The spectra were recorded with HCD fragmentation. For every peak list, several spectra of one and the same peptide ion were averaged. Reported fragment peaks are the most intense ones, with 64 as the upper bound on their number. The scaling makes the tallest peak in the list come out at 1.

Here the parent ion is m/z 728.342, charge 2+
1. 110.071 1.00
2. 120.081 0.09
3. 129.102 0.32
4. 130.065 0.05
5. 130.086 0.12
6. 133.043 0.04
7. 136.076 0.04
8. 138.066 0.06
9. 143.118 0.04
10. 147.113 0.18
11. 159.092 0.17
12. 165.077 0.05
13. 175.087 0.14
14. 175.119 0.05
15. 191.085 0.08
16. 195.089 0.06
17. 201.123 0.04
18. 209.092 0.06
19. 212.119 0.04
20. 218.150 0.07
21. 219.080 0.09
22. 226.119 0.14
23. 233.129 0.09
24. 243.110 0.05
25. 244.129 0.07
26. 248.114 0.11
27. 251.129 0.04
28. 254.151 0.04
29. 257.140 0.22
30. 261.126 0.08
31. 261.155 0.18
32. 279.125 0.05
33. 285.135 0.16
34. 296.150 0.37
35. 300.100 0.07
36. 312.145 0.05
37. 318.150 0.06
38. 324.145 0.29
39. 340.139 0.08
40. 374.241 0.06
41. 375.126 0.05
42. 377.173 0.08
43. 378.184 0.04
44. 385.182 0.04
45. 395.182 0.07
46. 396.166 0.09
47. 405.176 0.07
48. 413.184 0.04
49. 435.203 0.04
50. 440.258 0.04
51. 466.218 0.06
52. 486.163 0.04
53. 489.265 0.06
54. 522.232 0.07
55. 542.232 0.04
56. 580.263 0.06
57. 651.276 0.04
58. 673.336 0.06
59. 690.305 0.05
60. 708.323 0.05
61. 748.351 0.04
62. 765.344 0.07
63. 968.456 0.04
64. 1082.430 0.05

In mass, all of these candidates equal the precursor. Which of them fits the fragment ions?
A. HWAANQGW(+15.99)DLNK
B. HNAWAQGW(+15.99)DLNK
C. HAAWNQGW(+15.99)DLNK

A: HWAANQGW(+15.99)DLNK.

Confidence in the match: confident
Peak labels:
110.071  H immonium
296.150  a2+
129.102  y1-H2O+
324.145  b2+
147.113  y1+
261.155  y2+
159.092  W immonium
130.086  y1-NH3+
377.173  b3-H2O+
244.129  y2-NH3+
395.182  b3+
765.344  b7+
580.263  b5+
673.336  y5-H2O+
466.218  b4+
374.241  y3+
489.265  y4+
243.110  int NQ
708.323  b6+
375.126  int GW(+15.99)D
1082.430  b9+
690.305  b6-H2O+
748.351  y6+
385.182  int AANQ